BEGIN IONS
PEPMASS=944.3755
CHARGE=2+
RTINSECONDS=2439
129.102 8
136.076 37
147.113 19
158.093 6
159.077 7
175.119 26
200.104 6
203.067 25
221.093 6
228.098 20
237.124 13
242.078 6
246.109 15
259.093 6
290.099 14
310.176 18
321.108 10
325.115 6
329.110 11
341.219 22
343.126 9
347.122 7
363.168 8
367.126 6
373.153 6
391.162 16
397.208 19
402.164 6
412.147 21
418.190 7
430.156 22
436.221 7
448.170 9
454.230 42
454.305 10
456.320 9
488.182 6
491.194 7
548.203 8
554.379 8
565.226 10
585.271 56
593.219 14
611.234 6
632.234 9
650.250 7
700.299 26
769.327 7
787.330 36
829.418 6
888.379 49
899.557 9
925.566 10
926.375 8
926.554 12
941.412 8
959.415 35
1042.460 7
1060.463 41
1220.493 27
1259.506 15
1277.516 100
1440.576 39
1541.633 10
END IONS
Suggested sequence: SDSGTYGC(+57.02)TATSN(+0.98)MGSYK
ID confidence: 0.99
Close rivals: none in contention
Elemental formula: C75H114N20O33S2
Precursor mass error: +3.5 ppm
Bonds covered: 16 of 17
Source protein: Cell adhesion molecule 3 (CADM3, Q8N126)
Position in protein: 292-309
Species: Homo sapiens
Residues whose order the peaks leave open: S1-D2
Ion assignments: 129.102 y1-H2O | 136.076 Y immonium | 147.113 y1 | 159.077 int. GT | 203.067 b2 | 221.093 int. YG | 228.098 int. SGT-H2O | 246.109 int. SGT | 290.099 b3 | 310.176 y2 | 329.110 b4-H2O | 347.122 b4 | 397.208 y3 | 430.156 b5-H2O | 436.221 y4-H2O | 448.170 b5 | 454.230 y4 | 585.271 y5 | 593.219 b6-H2O | 611.234 b6 | 700.299 y6 | 769.327 y7-H2O | 787.330 y7 | 888.379 y8 | 941.412 y9-H2O | 959.415 y9 | 1042.460 y10-H2O | 1060.463 y10 | 1220.493 y11 | 1259.506 y12-H2O | 1277.516 y12 | 1440.576 y13 | 1541.633 y14

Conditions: Species sampled: Homo sapiens. The digest was prepared with trypsin. The data were collected using HCD fragmentation.